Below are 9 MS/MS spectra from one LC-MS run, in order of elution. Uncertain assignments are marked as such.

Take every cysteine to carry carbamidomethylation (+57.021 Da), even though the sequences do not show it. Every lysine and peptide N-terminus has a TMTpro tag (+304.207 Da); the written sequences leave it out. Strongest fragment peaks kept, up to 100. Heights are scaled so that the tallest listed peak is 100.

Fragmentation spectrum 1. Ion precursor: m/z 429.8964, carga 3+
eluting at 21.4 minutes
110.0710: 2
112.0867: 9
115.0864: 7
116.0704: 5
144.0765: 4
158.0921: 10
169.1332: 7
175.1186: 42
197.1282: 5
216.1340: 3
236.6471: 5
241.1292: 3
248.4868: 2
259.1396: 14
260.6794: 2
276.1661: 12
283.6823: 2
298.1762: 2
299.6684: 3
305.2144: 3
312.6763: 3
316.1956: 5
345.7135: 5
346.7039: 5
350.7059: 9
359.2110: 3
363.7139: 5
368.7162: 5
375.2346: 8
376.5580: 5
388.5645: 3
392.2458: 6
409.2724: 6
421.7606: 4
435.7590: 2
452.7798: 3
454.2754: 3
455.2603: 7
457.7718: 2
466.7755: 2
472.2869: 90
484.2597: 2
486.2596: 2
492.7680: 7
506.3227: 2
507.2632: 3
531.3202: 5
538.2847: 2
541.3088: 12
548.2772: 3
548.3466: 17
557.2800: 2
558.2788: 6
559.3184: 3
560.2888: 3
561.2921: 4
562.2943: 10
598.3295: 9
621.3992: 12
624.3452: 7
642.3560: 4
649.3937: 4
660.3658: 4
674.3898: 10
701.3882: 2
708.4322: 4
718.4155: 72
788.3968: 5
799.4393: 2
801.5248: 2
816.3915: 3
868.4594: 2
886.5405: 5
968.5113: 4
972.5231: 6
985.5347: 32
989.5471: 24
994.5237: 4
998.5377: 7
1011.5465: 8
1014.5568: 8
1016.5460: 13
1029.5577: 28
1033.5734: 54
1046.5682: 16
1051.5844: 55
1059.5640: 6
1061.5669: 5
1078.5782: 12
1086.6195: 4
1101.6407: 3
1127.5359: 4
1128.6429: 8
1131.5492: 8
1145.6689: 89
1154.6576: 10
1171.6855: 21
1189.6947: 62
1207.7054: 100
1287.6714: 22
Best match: SRTS[+79.9663]PVTR (0.90); SRT[+79.9663]SPVTR (0.10)
PTMs: phosphorylation on S4
Bonds covered: 7 of 7
Observed mass: 1286.667 Da
Fragment ions (first sequence): y(4) 472.29 | b(4)-H3PO4 718.42 | y(1) 175.12 | precursor 1287.67 | b(2) 548.35 | y(2)-NH3 259.14 | y(2) 276.17 | a(3) 621.40 | y(5)-H3PO4 541.31 | y(1)-NH3 158.09 | immonium R-NH3 112.09 | y(3) 375.23 | y(4)-NH3 455.26 | b(1) 392.25 | b(2)-NH3 531.32 | a(4) 788.40 | b(3)-H2O^2 316.20 | y(4)^2 236.65 | y(6)-H3PO4 642.36 | b(3) 649.39 | y(4)-H2O 454.28 | b(4) 816.39 | cleaved tag 305.21 | b(7)-H2O^2 548.28 | b(7)^2 557.28 | b(6)-H3PO4^2 457.77 | int. PVT 298.18

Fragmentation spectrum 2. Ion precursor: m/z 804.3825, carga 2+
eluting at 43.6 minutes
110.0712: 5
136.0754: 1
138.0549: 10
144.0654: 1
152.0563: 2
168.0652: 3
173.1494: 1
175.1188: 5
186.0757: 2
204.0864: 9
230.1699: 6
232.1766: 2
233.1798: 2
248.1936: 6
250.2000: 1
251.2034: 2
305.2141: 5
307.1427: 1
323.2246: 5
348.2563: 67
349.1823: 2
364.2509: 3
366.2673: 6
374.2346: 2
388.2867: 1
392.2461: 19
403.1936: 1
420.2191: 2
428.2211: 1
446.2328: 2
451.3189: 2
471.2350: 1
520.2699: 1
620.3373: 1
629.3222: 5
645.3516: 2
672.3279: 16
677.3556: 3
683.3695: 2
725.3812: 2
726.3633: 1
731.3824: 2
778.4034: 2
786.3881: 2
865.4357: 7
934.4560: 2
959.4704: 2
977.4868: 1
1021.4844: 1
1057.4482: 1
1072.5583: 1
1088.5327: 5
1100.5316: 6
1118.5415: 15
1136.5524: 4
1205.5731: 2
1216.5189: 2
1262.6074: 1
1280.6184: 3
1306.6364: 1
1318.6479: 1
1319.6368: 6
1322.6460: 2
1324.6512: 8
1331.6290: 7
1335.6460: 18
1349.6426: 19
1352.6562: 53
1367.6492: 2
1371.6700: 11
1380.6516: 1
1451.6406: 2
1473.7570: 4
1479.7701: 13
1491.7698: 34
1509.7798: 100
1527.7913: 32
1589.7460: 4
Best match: SPSS[+79.9663]STGSIASSR (0.70); SPS[+79.9663]SSTGSIASSR (0.25)
Protein's organism: Rattus norvegicus
Observed mass: 1606.750 Da
Fragment ions (first sequence): b(1) 392.25 | y(12)-H3PO4 1118.54 | y(9) 865.44 | y(1) 175.12 | cleaved tag 305.21 | a(1) 364.25 | y(7) 677.36 | y(4) 420.22 | y(8) 778.40 | y(10)-H3PO4 934.46 | b(4)-H3PO4 645.35 | y(12) 1216.52 | y(3) 349.18 | b(8)-H3PO4 977.49 | y(11)-H3PO4 1021.48 | b(8)-H2O 1057.45 | y(6) 620.34 | y(4)-NH3 403.19

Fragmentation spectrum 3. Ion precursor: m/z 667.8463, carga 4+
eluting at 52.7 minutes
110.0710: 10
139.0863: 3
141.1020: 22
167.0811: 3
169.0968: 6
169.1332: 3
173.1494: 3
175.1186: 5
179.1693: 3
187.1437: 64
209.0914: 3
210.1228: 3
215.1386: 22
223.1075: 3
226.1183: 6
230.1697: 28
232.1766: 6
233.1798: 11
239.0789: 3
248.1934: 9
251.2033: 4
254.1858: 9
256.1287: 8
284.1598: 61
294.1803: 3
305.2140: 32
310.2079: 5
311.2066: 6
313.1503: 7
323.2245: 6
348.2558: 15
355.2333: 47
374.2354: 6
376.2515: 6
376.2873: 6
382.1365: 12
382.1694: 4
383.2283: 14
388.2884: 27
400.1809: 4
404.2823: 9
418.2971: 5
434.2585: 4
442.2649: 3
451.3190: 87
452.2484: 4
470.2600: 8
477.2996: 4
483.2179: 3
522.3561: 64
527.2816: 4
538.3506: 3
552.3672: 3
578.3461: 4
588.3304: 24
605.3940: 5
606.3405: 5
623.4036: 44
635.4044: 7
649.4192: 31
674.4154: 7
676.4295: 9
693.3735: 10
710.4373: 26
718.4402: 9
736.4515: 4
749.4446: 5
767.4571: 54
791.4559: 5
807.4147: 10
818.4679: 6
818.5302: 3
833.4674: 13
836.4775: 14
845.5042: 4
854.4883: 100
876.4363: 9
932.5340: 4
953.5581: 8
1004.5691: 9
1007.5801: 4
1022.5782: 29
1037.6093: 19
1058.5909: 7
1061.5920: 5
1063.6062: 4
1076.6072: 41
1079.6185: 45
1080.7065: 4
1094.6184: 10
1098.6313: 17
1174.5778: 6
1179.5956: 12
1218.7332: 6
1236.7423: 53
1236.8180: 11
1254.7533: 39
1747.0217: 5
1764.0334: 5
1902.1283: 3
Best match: ATTDNS[+79.9663]PSSKAEDGPAK (0.90)
PTMs: phosphorylation on S6
Bonds covered: 10 of 16
Protein's organism: Rattus norvegicus
Observed mass: 2667.356 Da
Fragment ions: y(1) 451.32 | y(2) 522.36 | cleaved tag 305.21 | a(1) 348.26 | b(5) 807.41 | b(4) 693.37 | y(4) 676.43 | b(6)-H3PO4 876.44 | b(1) 376.25 | y(5) 791.46 | y(3)^2 310.21 | b(3) 578.35 | b(2) 477.30

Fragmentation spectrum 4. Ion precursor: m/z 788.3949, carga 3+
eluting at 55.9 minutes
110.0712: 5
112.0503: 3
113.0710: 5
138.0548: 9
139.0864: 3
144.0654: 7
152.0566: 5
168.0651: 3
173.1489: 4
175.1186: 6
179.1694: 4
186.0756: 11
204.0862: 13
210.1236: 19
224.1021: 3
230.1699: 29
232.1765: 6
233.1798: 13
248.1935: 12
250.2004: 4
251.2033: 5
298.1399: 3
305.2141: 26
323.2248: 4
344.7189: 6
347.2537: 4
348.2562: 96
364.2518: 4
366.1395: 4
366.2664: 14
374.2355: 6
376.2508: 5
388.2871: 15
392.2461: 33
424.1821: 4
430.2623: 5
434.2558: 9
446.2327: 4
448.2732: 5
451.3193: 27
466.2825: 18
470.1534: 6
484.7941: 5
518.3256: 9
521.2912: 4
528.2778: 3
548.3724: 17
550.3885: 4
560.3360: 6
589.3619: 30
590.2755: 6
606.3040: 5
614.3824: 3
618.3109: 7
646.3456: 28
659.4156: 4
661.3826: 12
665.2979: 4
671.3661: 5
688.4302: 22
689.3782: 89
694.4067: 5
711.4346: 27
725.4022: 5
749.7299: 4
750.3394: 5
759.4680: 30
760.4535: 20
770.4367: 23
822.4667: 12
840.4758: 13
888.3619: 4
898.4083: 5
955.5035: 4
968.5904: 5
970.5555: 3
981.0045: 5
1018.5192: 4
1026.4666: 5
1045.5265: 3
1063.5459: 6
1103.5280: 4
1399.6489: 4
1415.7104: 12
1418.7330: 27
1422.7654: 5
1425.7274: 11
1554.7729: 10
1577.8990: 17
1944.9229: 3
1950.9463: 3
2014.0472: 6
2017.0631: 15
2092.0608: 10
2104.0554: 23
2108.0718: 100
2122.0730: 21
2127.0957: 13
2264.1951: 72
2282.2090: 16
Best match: ESCS[+79.9663]QKDEPYK (0.75); ES[+79.9663]CSQKDEPYK (0.15)
Protein's organism: Rattus norvegicus
Observed mass: 2362.163 Da
Fragment ions (first sequence): y(3) 711.43 | y(1) 451.32 | cleaved tag 305.21 | y(4) 840.48 | y(4)-H2O 822.47 | b(7)-H3PO4 1425.73 | b(8)-H3PO4 1554.77 | b(1) 434.26 | b(4)-H3PO4 750.34 | y(6)^2 694.41 | b(2) 521.29 | y(5) 955.50 | y(2) 614.38

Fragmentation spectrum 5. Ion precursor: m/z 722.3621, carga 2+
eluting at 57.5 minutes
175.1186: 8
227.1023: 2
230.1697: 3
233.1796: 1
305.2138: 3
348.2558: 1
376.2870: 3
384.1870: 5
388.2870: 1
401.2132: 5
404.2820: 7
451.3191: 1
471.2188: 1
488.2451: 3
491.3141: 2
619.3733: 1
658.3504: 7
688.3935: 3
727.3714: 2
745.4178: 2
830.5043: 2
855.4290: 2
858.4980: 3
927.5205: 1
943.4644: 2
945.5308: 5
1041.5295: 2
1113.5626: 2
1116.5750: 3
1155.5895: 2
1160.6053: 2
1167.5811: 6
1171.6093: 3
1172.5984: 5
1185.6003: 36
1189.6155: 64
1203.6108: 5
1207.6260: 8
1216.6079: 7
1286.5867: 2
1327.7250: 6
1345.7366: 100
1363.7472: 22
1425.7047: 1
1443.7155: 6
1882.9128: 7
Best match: VSQS[+79.9663]GLSPER (0.99)
PTMs: phosphorylation on S4
Bonds covered: 7 of 9
Observed mass: 1442.710 Da
Fragment ions: y(1) 175.12 | y(6) 658.35 | b(1) 404.28 | precursor 1443.72 | b(7)-H3PO4 945.53 | y(3)-NH3 384.19 | y(3) 401.21 | b(4)-H3PO4 688.39 | y(4) 488.25 | cleaved tag 305.21 | b(6)-H3PO4 858.50 | a(1) 376.29 | b(5)-H3PO4 745.42 | y(7)-H3PO4 727.37 | y(8)-H3PO4 855.43 | b(2) 491.31 | y(4)-NH3 471.22 | b(3) 619.37

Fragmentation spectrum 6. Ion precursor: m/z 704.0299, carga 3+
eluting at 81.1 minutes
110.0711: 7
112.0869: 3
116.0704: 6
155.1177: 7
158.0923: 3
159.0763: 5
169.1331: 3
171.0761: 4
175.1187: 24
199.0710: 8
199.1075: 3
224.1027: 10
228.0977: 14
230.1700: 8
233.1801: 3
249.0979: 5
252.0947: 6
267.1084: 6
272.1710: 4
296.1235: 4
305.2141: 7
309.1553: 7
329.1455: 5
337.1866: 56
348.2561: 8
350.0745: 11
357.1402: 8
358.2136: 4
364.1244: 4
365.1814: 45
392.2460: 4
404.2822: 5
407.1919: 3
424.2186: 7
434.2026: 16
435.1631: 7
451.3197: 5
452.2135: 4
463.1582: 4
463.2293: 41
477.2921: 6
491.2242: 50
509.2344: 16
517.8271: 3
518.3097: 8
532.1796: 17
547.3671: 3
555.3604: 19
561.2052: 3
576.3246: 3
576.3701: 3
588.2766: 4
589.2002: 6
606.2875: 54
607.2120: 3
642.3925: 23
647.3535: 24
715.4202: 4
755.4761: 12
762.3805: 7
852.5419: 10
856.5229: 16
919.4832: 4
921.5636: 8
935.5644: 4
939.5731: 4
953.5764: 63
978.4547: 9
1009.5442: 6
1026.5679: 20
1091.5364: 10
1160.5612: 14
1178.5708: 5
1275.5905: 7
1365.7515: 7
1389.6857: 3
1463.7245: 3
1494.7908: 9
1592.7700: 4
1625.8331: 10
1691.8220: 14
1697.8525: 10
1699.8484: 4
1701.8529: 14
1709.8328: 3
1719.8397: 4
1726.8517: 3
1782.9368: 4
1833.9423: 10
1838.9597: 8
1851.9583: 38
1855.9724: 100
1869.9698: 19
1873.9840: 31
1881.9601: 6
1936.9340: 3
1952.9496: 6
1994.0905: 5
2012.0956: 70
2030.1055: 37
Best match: KDS[+79.9663]ISEDEMVLR (0.90)
PTMs: phosphorylation on S3
Bonds covered: 7 of 11
Protein's organism: Rattus norvegicus
Observed mass: 2109.068 Da
Fragment ions: y(5) 647.35 | y(1) 175.12 | y(10)-H3PO4 1160.56 | b(9)-H3PO4 1625.83 | b(2) 852.54 | y(9) 1091.54 | b(8)-H3PO4 1494.79 | y(8) 978.45 | b(3)-H3PO4 921.56 | y(4) 518.31 | y(6) 762.38 | b(7)-H3PO4 1365.75 | y(11)-H3PO4 1275.59 | cleaved tag 305.21 | b(8) 1592.77 | y(1)-NH3 158.09 | b(4)-H3PO4^2 517.83 | b(7) 1463.72 | immonium R-NH3 112.09

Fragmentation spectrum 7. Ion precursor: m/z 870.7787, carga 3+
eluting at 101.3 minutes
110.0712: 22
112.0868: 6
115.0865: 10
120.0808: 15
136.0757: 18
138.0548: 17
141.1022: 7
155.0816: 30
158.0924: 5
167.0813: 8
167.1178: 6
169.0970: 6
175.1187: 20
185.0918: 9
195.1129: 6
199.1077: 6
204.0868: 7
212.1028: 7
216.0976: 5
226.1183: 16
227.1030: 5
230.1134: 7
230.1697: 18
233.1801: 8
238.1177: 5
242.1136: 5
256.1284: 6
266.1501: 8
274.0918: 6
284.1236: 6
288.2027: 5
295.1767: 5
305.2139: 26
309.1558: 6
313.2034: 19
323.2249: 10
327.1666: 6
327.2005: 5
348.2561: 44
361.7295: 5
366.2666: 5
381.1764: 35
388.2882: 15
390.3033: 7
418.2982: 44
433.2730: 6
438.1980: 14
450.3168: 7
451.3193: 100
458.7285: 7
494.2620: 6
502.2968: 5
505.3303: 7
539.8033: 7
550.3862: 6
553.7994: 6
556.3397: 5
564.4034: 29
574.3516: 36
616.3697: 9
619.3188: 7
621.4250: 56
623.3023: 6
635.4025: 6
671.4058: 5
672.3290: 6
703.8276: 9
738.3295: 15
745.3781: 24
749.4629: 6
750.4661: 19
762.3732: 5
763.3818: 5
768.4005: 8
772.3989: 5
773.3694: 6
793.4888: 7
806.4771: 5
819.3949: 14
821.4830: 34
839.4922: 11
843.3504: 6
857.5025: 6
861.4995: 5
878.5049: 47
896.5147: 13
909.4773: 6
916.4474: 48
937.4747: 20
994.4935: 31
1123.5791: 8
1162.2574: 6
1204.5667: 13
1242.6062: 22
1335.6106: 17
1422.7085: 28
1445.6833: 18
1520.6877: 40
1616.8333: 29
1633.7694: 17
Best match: ISS[+79.9663]PPAGPPADLEDEEGLK (0.98)
PTMs: phosphorylation on S3
Bonds covered: 10 of 18
Protein's organism: Rattus norvegicus
Observed mass: 2609.314 Da
Fragment ions: y(1) 451.32 | y(3) 621.43 | b(1) 418.30 | b(3)-H3PO4 574.35 | int. PPAD 381.18 | b(7) 994.49 | y(12) 1616.83 | y(2) 564.40 | cleaved tag 305.21 | b(6) 937.47 | y(4) 750.47 | int. PAG 226.12 | b(7)-H3PO4 896.51 | b(6)-H3PO4 839.49 | y(7) 1123.58 | int. PPA 266.15 | b(2) 505.33 | a(1) 390.30 | b(3) 672.33 | int. PAD 284.12 | int. PPADLE 623.30 | a(6) 909.48 | int. PPADL 494.26 | y(5)-H2O 861.50 | b(4)-H3PO4 671.41

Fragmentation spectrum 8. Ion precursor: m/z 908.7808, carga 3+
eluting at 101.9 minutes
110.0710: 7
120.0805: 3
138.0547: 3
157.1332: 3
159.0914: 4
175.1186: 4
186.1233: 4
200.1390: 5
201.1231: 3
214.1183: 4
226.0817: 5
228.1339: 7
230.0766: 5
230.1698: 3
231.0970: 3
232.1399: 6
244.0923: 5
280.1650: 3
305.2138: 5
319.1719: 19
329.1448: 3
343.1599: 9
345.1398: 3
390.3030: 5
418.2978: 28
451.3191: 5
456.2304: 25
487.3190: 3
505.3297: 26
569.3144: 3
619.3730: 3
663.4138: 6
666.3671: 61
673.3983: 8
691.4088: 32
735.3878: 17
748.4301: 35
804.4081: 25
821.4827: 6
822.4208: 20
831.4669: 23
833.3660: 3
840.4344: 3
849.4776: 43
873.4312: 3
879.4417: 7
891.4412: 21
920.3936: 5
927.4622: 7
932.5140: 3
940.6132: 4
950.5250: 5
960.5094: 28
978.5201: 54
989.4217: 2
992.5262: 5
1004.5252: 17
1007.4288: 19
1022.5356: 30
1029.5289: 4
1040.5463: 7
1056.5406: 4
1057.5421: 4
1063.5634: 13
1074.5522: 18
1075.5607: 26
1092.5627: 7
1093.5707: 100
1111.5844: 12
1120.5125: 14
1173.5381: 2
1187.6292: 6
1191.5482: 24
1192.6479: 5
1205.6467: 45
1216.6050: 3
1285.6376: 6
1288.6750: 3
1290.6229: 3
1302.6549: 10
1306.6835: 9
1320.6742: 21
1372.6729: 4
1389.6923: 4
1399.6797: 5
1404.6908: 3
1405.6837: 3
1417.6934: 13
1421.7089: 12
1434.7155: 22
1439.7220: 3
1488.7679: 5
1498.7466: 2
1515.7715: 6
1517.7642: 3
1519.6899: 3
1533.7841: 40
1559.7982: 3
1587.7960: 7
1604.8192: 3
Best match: LSWGTENLDNVALSSS[+79.9663]PIHSGR (0.99)
PTMs: phosphorylation on S16
Bonds covered: 21 of 21
Protein's organism: Rattus norvegicus
Observed mass: 2723.321 Da
Fragment ions: y(11)-H3PO4 1093.57 | y(6) 666.37 | b(6) 978.52 | b(8) 1205.65 | b(5) 849.48 | b(11) 1533.78 | b(4) 748.43 | b(3) 691.41 | y(10)-H3PO4 1022.54 | b(1) 418.30 | b(6)-H2O 960.51 | b(2) 505.33 | y(4) 456.23 | y(11) 1191.55 | b(5)-H2O 831.47 | b(10) 1434.72 | b(9) 1320.67 | y(8)-H3PO4 822.42 | y(9) 1007.43 | y(3) 319.17 | b(7)-H2O 1074.55 | y(7)-H3PO4 735.39 | y(10) 1120.51 | b(10)-NH3 1417.69 | y(14)-H3PO4 1421.71 | b(9)-H2O 1302.65 | y(13)-H3PO4 1306.68 | int. NLD 343.16 | b(3)-H2O 673.40 | immonium H 110.07 | b(7) 1092.56 | b(12)-NH3 1587.80 | int. NL 228.13 | a(5) 821.48 | b(11)-H2O 1515.77 | a(3) 663.41 | y(2) 232.14 | b(8)-H2O 1187.63 | int. EN 244.09 | int. EN-H2O 226.08 | a(1) 390.30 | y(12)-H3PO4 1192.65 | int. DN 230.08 | int. NL-CO 200.14 | y(8) 920.39 | a(6) 950.53 | cleaved tag 305.21 | y(1) 175.12 | immonium W 159.09 | int. NV-CO 186.12 | int. NV 214.12 | b(12) 1604.82 | b(2)-H2O 487.32 | y(7) 833.37 | int. DNV 329.14 | y(5) 569.31 | int. TEN 345.14 | int. LS 201.12 | y(12) 1290.62 | int. TE 231.10 | y(14) 1519.69 | y(9)-H2O 989.42 | y(11)-H2O 1173.54

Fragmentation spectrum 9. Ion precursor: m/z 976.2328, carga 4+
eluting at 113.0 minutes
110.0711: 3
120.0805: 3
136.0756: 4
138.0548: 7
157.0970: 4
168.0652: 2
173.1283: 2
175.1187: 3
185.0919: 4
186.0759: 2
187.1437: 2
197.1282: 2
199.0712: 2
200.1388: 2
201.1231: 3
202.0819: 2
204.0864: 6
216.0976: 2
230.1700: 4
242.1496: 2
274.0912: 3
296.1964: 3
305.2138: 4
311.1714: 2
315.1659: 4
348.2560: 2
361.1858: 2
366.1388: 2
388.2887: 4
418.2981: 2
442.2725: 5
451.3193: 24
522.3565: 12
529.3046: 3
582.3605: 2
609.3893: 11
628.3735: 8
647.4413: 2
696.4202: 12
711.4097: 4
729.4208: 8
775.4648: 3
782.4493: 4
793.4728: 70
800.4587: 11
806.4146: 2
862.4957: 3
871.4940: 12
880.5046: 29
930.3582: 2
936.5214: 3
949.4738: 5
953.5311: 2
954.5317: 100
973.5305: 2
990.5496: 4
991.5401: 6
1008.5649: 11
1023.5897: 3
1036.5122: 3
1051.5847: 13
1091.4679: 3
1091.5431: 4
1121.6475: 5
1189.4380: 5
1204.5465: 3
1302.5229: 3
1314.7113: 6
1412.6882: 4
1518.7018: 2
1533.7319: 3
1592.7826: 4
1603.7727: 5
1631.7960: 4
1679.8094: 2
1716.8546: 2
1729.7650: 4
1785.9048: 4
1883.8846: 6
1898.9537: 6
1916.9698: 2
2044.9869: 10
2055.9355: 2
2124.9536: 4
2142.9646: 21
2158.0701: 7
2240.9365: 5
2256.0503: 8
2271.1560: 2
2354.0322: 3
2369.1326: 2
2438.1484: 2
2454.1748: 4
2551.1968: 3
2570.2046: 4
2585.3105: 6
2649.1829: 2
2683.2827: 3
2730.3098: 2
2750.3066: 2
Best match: HSVTAAT[+79.9663]PPPS[+79.9663]PTSGESGDLLSNLLQSPSSAK (0.85); HSVTAAT[+79.9663]PPPSPTS[+79.9663]GESGDLLSNLLQSPSSAK (0.05)
PTMs: phosphorylation on T7 and phosphorylation on S11
Bonds covered: 16 of 31
Protein's organism: Rattus norvegicus
Observed mass: 3900.902 Da
Fragment ions (first sequence): b(7)-H3PO4 954.53 | y(5) 793.47 | y(6) 880.50 | y(1) 451.32 | b(19)-H3PO4 2142.96 | b(8)-H3PO4 1051.58 | b(6) 871.49 | y(4) 696.42 | y(2) 522.36 | y(7) 1008.56 | b(5) 800.46 | y(3) 609.39 | b(20)-H3PO4 2256.05 | b(4) 729.42 | b(3) 628.37 | y(7)-NH3 991.54 | b(16)-H3PO4 1883.88 | y(8) 1121.65 | b(1) 442.27 | b(19) 2240.94 | int. SP 185.09 | y(7)-H2O 990.55 | cleaved tag 305.21 | b(11)-H3PO4 1412.69 | int. SP-CO 157.10 | int. LSN 315.17 | b(23)-H3PO4 2570.20 | b(4)-H2O 711.41 | b(5)-H2O 782.45 | int. VT 201.12 | b(20) 2354.03 | y(6)-H2O 862.50 | immonium H 110.07 | b(24)-H3PO4 2683.28 | b(2) 529.30 | y(5)-H2O 775.46 | y(3)-H2O^2 296.20 | int. LQ 242.15 | int. VT-CO 173.13 | int. SN 202.08 | int. QS 216.10 | b(21)-H3PO4 2369.13

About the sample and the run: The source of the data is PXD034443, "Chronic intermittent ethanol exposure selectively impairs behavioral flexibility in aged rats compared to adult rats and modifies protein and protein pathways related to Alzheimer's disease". This one is from Rattus norvegicus. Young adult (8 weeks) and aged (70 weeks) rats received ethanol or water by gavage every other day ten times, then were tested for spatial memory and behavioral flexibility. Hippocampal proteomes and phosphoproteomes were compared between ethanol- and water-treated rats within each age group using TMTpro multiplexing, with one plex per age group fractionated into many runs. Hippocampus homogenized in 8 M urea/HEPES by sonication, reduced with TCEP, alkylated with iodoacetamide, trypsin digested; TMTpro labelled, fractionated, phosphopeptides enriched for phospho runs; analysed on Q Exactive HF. Recorded for this sample: material: hippocampus; time: aged (70 weeks old at start); extract: phosphopeptide enrichment; tmt mix: ethanol gavage and water gavage rats; fraction: 5. Cleavage enzyme: trypsin. The spectra were recorded on Q Exactive HF.